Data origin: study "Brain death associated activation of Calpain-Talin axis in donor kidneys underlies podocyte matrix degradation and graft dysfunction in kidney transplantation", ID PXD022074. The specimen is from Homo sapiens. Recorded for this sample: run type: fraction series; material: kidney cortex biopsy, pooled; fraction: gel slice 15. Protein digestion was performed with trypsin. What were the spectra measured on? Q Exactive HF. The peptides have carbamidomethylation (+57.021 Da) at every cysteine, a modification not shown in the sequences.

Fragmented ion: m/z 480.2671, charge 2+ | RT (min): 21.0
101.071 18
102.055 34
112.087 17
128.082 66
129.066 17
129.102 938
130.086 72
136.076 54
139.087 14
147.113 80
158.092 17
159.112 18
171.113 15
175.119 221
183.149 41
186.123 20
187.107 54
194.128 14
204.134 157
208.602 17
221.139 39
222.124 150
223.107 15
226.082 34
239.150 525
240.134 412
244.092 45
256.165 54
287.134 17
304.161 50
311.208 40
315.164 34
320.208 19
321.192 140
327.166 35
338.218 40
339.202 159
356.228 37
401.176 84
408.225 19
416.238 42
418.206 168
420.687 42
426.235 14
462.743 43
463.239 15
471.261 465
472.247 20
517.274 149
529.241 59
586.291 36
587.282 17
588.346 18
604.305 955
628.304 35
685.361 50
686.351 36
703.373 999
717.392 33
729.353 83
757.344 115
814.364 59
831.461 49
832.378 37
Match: QKVSVNER 99%
Explained intensity: 65%
Bonds covered: 7 of 7
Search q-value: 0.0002
Protein match: Haptoglobin (HP, P00738)
Species: Homo sapiens
Residues the ladder does not order: none
Fragment ions:
101.071 18 a1
102.055 34 immonium E
112.087 17 immonium R-NH3
128.082 66 ?
129.066 17 ?
129.102 938 ?
130.086 72 ?
136.076 54 ?
139.087 14 ?
147.113 80 ?
158.092 17 y1-NH3
159.112 18 int. VS-CO
171.113 15 ?
175.119 221 y1
183.149 41 ?
186.123 20 ?
187.107 54 int. VS
194.128 14 ?
204.134 157 ?
208.602 17 ?
221.139 39 ?
222.124 150 ?
223.107 15 ?
226.082 34 int. NE-H2O
239.150 525 b2-H2O
240.134 412 b2-NH3
244.092 45 int. NE
256.165 54 ?
287.134 17 y2-NH3
304.161 50 y2
311.208 40 ?
315.164 34 ?
320.208 19 ?
321.192 140 ?
327.166 35 ?
338.218 40 b3-H2O
339.202 159 b3-NH3
356.228 37 b3
401.176 84 y3-NH3
408.225 19 ?
416.238 42 y7^2
418.206 168 y3
420.687 42 ?
426.235 14 b4-NH3
462.743 43 ?
463.239 15 ?
471.261 465 parent-H2O^2
472.247 20 ?
517.274 149 y4
529.241 59 ?
586.291 36 y5-H2O
587.282 17 y5-NH3
588.346 18 ?
604.305 955 y5
628.304 35 ?
685.361 50 y6-H2O
686.351 36 y6-NH3
703.373 999 y6
717.392 33 ?
729.353 83 ?
757.344 115 ?
814.364 59 ?
831.461 49 y7
832.378 37 ?